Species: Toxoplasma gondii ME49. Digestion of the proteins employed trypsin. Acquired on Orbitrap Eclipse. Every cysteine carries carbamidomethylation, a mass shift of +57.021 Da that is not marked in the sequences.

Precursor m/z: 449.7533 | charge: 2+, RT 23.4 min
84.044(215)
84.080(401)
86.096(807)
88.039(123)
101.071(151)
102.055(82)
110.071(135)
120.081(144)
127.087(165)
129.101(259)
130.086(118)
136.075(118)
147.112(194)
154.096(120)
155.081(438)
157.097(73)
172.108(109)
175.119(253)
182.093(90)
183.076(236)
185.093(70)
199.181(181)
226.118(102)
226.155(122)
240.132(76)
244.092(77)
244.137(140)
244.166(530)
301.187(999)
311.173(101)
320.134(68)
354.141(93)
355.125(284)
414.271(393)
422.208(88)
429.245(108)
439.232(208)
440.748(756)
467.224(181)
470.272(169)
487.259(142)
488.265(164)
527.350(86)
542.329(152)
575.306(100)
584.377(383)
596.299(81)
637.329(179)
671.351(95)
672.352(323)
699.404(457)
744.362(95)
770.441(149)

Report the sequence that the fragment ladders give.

From precursor m/z 449.7533 and charge 2+, the neutral mass comes to 897.492 Da.

y-ion series, C-terminus onward, starting at 19.018 (water plus a proton):
y1 147.112: +128.094 = K
y2 244.166: +97.054 = P
y3 301.187: +57.021 = G
y4 414.271: +113.084 = L/I
y5 527.350: +113.079 = L/I
y6 584.377: +57.027 = G
y7 699.404: +115.027 = D
y8 770.441: +71.037 = A
How far from the last y ion to MH+? 128.06 = Q

It matches QADGLIGPK, which is 897.492 Da by calculation. Note that the steps do not separate L from I.

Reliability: firm, 99%
Peaks accounted for:
y_1: 147.112
y_2: 244.166
y_3: 301.187
y_4: 414.271
y_5: 527.350
y_6: 584.377
y_7: 699.404
y_8: 770.441
y_1-18: 129.101
y_1-17: 130.086
y_2-18: 226.155
b_2-18: 182.093
b_2-17: 183.076
b_4-18: 354.141
b_4-17: 355.125
b_5-18: 467.224
b_7-18: 637.329
a_1: 101.071
a_2: 172.108
parent-18^2+: 440.748
internal GP-28: 127.087
internal GP: 155.081
internal ADG: 244.092
imm. Q-17: 84.044
imm. K-17: 84.080
imm. L/I: 86.096
imm. D: 88.039